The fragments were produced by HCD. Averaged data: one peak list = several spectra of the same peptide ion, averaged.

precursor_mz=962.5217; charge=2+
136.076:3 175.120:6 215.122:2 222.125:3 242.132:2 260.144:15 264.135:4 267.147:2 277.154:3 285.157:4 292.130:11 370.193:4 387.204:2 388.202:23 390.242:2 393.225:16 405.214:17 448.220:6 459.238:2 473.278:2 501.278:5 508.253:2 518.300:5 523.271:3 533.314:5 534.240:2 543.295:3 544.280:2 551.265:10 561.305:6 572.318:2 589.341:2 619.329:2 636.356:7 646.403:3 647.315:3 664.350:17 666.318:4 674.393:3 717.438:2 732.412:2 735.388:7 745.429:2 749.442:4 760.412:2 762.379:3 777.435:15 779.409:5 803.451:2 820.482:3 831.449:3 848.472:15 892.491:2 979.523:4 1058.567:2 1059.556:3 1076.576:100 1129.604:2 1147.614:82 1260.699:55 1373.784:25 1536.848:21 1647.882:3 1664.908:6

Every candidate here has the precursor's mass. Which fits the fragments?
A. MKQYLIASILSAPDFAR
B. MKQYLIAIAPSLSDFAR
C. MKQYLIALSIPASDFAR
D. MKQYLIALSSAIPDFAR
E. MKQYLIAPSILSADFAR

It is E, MKQYLIAPSILSADFAR. The b and y ions that match come to 15 for A, 16 for B, 16 for C, 15 for D and 19 for E.

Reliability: 99%
Fragment assignments:
y1 175.120
y3 393.225
y4 508.253
y6 666.318
y7 779.409
y8 892.491
y9 979.523
y10 1076.576
y11 1147.614
y12 1260.699
y13 1373.784
y14 1536.848
y15 1664.908
b2 260.144
b3 388.202
b4 551.265
b5 664.350
b6 777.435
b7 848.472
y7-NH3 762.379
y10-H2O 1058.567
y10-NH3 1059.556
y11-H2O 1129.604
y15-NH3 1647.882
b2-H2O 242.132
b3-H2O 370.193
b4-NH3 534.240
b6-NH3 760.412
b7-NH3 831.449
a4 523.271
a5 636.356
a6 749.442
a7 820.482
int QY-CO 264.135
int YL 277.154
int QY 292.130
int YLI 390.242
int QYL 405.214
int QYLI 518.300
int KQYL 533.314
imm Y 136.076